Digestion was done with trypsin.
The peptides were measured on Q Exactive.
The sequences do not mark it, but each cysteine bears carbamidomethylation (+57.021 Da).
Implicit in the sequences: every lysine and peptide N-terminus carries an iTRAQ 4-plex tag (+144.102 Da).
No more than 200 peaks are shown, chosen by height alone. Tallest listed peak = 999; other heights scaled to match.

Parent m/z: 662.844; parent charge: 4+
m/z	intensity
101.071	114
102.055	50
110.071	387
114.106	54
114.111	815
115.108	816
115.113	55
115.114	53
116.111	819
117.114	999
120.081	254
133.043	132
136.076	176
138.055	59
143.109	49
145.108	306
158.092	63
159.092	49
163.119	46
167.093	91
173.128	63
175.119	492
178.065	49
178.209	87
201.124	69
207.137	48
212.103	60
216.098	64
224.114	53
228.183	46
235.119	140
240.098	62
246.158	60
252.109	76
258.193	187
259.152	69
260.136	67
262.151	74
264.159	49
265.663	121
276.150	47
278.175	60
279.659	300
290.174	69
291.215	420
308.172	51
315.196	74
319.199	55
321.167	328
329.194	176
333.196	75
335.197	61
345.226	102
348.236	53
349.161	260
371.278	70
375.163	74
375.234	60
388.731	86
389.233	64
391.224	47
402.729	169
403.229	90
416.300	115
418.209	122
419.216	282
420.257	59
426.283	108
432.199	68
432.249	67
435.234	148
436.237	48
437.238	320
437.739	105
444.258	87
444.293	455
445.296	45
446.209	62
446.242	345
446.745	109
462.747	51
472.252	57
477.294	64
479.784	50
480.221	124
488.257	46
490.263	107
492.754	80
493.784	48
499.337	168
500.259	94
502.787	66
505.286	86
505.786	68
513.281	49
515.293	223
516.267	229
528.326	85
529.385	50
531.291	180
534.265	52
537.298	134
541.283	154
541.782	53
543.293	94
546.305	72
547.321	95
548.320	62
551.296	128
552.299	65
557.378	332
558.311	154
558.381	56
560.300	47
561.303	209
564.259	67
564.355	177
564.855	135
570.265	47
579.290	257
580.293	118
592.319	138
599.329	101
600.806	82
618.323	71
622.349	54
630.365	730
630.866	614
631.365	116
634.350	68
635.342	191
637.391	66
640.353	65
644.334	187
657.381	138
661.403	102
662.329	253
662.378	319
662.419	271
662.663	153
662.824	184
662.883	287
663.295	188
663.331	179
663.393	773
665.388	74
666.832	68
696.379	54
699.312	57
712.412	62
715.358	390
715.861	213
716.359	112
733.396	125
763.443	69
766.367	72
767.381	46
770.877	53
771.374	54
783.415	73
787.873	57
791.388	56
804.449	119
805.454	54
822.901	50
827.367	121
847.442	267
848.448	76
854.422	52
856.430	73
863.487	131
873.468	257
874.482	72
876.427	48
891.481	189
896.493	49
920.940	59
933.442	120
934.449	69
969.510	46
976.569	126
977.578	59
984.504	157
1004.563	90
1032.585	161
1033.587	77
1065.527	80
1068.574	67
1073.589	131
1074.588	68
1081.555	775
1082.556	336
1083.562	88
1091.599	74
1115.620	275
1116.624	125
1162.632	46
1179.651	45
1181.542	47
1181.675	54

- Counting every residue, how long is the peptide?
  Length: 22 residues.

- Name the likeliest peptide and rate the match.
  RQEVFSLSQPGGHPHNWTAISR
Match probability: 0.99
Also possible: nothing close

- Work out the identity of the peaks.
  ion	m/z
Q immonium	101.07
E immonium	102.06
H immonium	110.07
tag reporter	114.11
tag reporter	114.11
tag reporter	115.11
tag reporter	115.11
tag reporter	115.11
tag reporter	116.11
tag reporter	117.11
F immonium	120.08
cleaved tag	145.11
y1-NH3+	158.09
W immonium	159.09
y1+	175.12
internal PGG	212.10
internal GGH	252.11
y2+	262.15
b3++	279.66
b4++	329.19
internal PHN	349.16
y3+	375.23
b5++	402.73
b5++ M+1	403.23
b6-H2O++	437.24
b6-H2O++ M+1	437.74
b6++	446.24
b6++ M+1	446.75
internal WTAI	472.25
y8++	492.75
b7-H2O++	493.78
b7++	502.79
b8-H2O++	537.30
y9++	541.28
y9++ M+1	541.78
b8++	546.31
y5+	547.32
y5+ M+1	548.32
b3+	558.31
y10-H2O++	600.81
b4-NH3+	640.35
b4+	657.38
y12++	666.83
y13++	715.36
y13++ M+1	715.86
y13++ M+2	716.36
y6+	733.40
y14-NH3++	770.88
y14-NH3++ M+1	771.37
b5+	804.45
b5+ M+1	805.45
y15++	822.90
y7+	847.44
y7+ M+1	848.45
a6+	863.49
b6-H2O+	873.47
b6+	891.48
a7+	976.57
a7+ M+1	977.58
y8+	984.50
b7+	1004.56
b8-H2O+	1073.59
b8-H2O+ M+1	1074.59
y9+	1081.56
y9+ M+1	1082.56
y9+ M+2	1083.56
b8+	1091.60

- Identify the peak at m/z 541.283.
  mz=541.283; ion=y9++; description=the last 9 residues (PHNWTAISR), charge 2+

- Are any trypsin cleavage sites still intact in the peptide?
  missed=1; after R1.

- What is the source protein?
  Nucleoporin NDC1 (Ndc1, Q8VCB1), residues 347 to 368.

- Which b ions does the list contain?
  b3, b4, b5, b6, b7 and b8.